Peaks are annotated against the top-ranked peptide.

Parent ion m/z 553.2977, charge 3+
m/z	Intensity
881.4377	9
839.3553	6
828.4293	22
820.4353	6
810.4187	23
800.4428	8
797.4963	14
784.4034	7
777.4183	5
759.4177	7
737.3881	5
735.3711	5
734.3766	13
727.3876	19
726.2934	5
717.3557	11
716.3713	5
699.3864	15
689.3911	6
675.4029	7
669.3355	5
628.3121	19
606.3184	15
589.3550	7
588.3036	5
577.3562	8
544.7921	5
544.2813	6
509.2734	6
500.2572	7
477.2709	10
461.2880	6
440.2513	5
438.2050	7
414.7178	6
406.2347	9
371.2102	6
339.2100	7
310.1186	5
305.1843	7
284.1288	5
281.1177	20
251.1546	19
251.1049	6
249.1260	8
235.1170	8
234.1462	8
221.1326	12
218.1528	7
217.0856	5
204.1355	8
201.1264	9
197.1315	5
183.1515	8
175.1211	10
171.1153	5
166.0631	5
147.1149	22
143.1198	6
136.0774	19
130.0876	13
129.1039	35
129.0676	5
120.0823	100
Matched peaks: 147.1149 y(1), 234.1462 y(2), 305.1843 y(3), 406.2347 y(4), 477.2709 y(5), 606.3184 y(6), 734.3766 y(7), 881.4377 y(8), 251.1546 b(2), 461.2880 b(4), 589.3550 b(5), 777.4183 b(7), 129.1039 y(1)-18, 130.0876 y(1)-17, 588.3036 y(6)-18, 716.3713 y(7)-18, 717.3557 y(7)-17, 759.4177 b(7)-18, 440.2513 int. PIQT, 120.0823 Imm-F
Plausible peptides:
- LHPIQTSFQEATASK (0.99)
Precursor error: +14.5 ppm
Backbone bonds with an ion: 11 of 14
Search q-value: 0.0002
Protein: Nuclear pore membrane glycoprotein 210 (NUP210, Q8TEM1)
Position in protein: 1562-1576

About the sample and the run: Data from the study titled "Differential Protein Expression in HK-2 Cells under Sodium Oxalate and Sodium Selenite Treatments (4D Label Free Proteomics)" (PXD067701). Derived from Homo sapiens. Sample details: strain: HK-2; material: cells; treatment: sodium oxalate. Cleaved with trypsin. Acquired on Q Exactive with HCD.